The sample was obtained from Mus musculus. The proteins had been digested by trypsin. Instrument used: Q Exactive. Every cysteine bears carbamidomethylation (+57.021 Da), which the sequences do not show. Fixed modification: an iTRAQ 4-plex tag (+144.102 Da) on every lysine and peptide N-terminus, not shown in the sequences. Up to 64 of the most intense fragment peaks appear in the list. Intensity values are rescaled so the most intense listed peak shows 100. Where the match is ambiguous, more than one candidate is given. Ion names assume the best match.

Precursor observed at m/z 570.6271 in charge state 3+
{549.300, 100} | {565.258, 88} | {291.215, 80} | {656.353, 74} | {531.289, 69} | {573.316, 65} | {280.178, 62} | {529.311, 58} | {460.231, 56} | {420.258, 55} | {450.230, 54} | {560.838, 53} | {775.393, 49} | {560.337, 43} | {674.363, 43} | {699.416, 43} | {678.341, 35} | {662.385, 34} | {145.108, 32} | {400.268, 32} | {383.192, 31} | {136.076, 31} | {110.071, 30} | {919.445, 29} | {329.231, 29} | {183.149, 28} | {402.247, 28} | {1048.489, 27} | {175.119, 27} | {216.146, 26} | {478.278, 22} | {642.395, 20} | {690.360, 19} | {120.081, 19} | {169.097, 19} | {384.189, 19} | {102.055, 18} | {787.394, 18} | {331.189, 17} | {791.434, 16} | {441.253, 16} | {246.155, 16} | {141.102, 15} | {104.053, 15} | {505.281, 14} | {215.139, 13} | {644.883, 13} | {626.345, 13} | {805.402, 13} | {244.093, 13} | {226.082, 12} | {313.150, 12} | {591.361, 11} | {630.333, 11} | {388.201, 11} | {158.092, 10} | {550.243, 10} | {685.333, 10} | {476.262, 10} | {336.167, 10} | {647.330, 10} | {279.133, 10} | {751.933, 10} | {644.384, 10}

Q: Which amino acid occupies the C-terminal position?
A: Lysine, symbol K.

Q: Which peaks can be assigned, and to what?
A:
y1 +K	291.215
y2 +E	420.258
y3 +E	549.300
y4 +I	662.385
y5 +E	791.434
b1 +W	331.189
b2 +E	460.231
b3 +I	573.316
b4 +T	674.363
b5 +M	805.402
b6 +N	919.445
b7 +E	1048.489
y2-H2O	402.247
y3-H2O	531.289
b4-H2O	656.353
b5-H2O	787.394
Imm-E	102.055
Imm-M	104.053
cleaved tag	145.108

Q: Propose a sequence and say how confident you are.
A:
1) WEITMNEIEEK | near certain, 99%

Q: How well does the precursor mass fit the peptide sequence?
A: The m/z should be 570.6268 in theory, so the error is +0.5 ppm.

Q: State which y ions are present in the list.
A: y1, y2, y3, y4 and y5.